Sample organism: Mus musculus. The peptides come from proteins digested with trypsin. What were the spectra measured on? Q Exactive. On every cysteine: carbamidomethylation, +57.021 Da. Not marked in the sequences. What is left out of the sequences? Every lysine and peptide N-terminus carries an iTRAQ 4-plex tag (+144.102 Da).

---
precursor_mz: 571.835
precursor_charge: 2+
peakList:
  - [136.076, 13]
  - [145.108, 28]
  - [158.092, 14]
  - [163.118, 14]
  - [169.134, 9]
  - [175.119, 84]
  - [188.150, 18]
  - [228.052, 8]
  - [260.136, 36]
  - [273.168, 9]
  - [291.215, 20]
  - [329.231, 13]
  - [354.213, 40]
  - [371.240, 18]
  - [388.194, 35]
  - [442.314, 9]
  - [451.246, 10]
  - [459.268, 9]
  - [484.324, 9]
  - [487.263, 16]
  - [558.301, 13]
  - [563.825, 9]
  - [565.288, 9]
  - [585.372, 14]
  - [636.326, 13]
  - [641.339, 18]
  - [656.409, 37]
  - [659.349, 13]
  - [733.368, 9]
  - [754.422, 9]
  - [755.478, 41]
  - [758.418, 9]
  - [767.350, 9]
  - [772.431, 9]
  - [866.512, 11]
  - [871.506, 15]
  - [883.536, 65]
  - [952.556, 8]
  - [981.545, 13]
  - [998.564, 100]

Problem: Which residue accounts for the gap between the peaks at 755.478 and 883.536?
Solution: The spacing comes out at 128.058. That corresponds to glutamine (Q), residue mass 128.059.

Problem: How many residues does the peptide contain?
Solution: 9 residues in total.

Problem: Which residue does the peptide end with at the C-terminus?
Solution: R, that is, arginine.

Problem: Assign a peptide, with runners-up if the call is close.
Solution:
  N[Deamidated]QVATLPVR - very high, 99%

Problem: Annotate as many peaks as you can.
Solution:
ion	m/z
y1	175.119
y3	371.240
y4	484.324
y5	585.372
y6	656.409
y7	755.478
y8	883.536
b1	260.136
b2	388.194
b3	487.263
b4	558.301
b5	659.349
b6	772.431
y1-NH3	158.092
y3-NH3	354.213
y8-NH3	866.512
b5-H2O	641.339
b6-H2O	754.422
a3	459.268
tag ion	145.108

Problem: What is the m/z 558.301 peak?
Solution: m/z 558.301 corresponds to b4, i.e. the first 4 residues (NQVA), charge 1+.

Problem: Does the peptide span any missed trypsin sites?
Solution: No.